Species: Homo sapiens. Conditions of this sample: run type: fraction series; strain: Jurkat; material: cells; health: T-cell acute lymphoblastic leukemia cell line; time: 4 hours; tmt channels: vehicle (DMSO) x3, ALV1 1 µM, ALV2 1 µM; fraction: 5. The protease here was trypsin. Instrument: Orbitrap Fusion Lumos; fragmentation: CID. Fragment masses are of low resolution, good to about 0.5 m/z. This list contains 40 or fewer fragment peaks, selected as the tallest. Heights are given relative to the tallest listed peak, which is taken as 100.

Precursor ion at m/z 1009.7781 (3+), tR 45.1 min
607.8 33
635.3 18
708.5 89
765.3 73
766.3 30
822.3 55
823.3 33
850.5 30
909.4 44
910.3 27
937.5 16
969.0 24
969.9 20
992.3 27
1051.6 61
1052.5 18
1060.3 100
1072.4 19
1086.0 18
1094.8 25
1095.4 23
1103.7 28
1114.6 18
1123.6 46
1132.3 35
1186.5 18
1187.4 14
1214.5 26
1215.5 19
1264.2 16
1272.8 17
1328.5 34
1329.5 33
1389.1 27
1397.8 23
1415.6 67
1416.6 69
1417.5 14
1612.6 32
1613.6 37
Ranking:
* (tmt)-QGGYSQSNYNSPGSGQNYSGPPSSYQS (90%)
Modified residues: a TMT 6/10/11-plex tag on the N-terminus
Error: +0.2 ppm
Cleavages seen: 13 of 26
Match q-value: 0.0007
Neutral mass: 3026.312 Da
Termini: one end was not made by the enzyme
Residues the ladder does not order: Q1-Y4, S5-Q6, N8-Y9, P12-Q16, P21-S23, S24-Y25, Q26-S27
Explained peaks:
607.8  b9++
635.3  b4
765.3  y7
766.3  y7 isotope
822.3  y8
823.3  y8 isotope
850.5  b6
909.4  y9
910.3  y9 isotope
937.5  b7
1060.3  b18++
1072.4  y10
1103.7  b19++
1132.3  b20++
1186.5  y11
1187.4  y11 isotope
1214.5  b9
1215.5  b9 isotope
1272.8  b23++
1328.5  b10
1329.5  b10 isotope
1389.1  b25-H2O++ or b25-NH3++
1397.8  b25++
1415.6  b11
1416.6  b11 isotope
1612.6  y16
1613.6  y16 isotope